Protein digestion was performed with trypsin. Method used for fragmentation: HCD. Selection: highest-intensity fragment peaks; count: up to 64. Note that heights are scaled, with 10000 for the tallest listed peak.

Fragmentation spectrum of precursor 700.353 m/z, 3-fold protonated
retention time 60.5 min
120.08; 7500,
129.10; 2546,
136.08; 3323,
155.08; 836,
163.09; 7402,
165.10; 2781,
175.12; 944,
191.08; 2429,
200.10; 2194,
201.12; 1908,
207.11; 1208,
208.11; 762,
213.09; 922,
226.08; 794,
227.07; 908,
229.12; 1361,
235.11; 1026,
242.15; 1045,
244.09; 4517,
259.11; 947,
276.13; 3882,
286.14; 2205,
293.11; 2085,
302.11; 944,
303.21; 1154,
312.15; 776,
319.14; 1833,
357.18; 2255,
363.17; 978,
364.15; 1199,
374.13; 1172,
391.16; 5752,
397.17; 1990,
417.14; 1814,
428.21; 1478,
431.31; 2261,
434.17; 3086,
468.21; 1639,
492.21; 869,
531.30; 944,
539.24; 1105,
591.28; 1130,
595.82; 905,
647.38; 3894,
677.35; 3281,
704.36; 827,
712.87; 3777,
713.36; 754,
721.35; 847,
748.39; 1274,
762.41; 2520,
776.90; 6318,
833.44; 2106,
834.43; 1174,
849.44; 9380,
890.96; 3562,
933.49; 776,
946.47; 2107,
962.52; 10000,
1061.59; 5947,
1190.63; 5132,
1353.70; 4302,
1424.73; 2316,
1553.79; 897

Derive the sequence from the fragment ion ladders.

For the precursor at m/z 700.353 in charge state 3+, the neutral mass is 2098.037 Da.

y fragments, read from the C-terminus, starting with one water and one proton (19.018):
y2 303.21: +284.19 = possibly K + R
y3 431.31: +128.10 = K
y5 647.38: +216.07 = possibly D + T, or E + S
y6 762.41: +115.03 = D
y7 849.44: +87.03 = S
y8 962.52: +113.08 = L/I
y9 1061.59: +99.07 = V
y10 1190.63: +129.04 = E
y11 1353.70: +163.07 = Y
y12 1424.73: +71.03 = A
Remainder from the last y ion to MH+: 674.31 = a gap, left open

b series, N-terminal end first, starting from the mass of a proton (1.007):
b1 191.08: +190.07 = F with the terminal +43.01
b2 319.14: +128.06 = Q
b3 434.17: +115.03 = D

Across the two ladders, b 434.17 to the complement of y 1424.73: 241.15 = possibly L/I + Q

What the steps support is [Carbamyl]-FQD(241.15 Da)AYEVLSD(216.07 Da)K(284.19 Da); they leave the rest open. Read L as L or I.

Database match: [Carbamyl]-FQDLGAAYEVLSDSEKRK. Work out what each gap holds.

- LGA: calculated 241.143, observed 241.15
- SE: calculated 216.075, observed 216.07
- RK: calculated 284.196, observed 284.19
Its calculated mass is 2098.033 Da, and the precursor gives 2098.037.

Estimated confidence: near certain
Assignments: 962.52 y8; 849.44 y7; 120.08 F immonium; 163.09 a1; 776.90 y14^2; 1061.59 y9; 1190.63 y10; 244.09 int QD; 1353.70 y11; 647.38 y5; 712.87 y12^2; 890.96 y16^2; 136.08 Y immonium; 677.35 y11^2; 434.17 b3; 129.10 y1-18; 762.41 y6; 191.08 b1; 1424.73 y12; 431.31 y3; 357.18 int QDL; 286.14 int DLG; 200.10 int GAA; 946.47 y17-17^2; 833.44 y15^2; 293.11 int YE; 201.12 int LS; 319.14 b2; 417.14 b3-17; 229.12 int DL; 748.39 y13^2; 207.11 int AY-28; 364.15 int AYE; 303.21 y2; 242.15 int LGA; 235.11 int AY; 363.17 int GAAY; 302.11 b2-17; 531.30 y9^2; 595.82 y10^2; 704.36 y12-17^2